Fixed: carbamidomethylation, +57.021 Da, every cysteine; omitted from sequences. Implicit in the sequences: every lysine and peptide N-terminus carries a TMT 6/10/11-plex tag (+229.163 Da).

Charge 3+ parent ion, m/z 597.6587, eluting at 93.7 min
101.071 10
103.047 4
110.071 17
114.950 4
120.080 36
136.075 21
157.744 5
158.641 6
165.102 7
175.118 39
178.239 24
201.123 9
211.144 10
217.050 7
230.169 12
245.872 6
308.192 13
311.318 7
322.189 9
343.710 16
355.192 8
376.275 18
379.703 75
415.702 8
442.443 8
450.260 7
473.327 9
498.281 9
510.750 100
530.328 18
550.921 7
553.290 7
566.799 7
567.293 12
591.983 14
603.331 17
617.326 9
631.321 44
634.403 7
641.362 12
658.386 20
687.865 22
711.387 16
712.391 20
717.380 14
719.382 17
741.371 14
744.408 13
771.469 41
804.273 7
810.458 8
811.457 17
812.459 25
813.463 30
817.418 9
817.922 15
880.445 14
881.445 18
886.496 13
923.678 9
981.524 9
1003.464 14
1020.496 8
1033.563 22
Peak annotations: y1+ +R = 175.118, y4+ +LLE = 530.328, y5+ +Q = 658.386, y6+ +L = 771.469, y7+ +D = 886.496, y8+ +F = 1033.563, b3++ +REQ = 322.189, b4++ +D = 379.703, b6+ +FD = 1020.496, b6++ = 510.750, b7++ +L = 567.293, b8++ +Q = 631.321, b9++ +L = 687.865, b10++ +L = 744.408, y5-NH3+ = 641.362, b2-NH3+ = 498.281, b4-NH3+ = 741.371, b6-NH3+ = 1003.464, prec-NH3+++ = 591.983, immonium Q = 101.071, immonium F = 120.080, cleaved tag = 230.169
Top candidate: REQDFDLQLLER
Confidence: confident, 99%
Elemental formula: C75[13C]4H128N21[15N]O25
Calculated mass: 1789.9526 Da
Matched intensity: 53%
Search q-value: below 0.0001
Species: Felis catus
Precursor neutral mass: 1789.954 Da
Looks chimeric with: LEMNYVVGGVVSHR/3 at m/z 596.99, with y7+ = 711.387, b4+ = 717.380, y8+ = 810.458, b5+ = 880.445

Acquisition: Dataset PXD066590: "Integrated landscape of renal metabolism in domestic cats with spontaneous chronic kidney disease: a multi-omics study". organism=Felis catus. Experimental condition: material: kidney medulla. The peptides result from digestion with trypsin. The instrument was Orbitrap Fusion Lumos.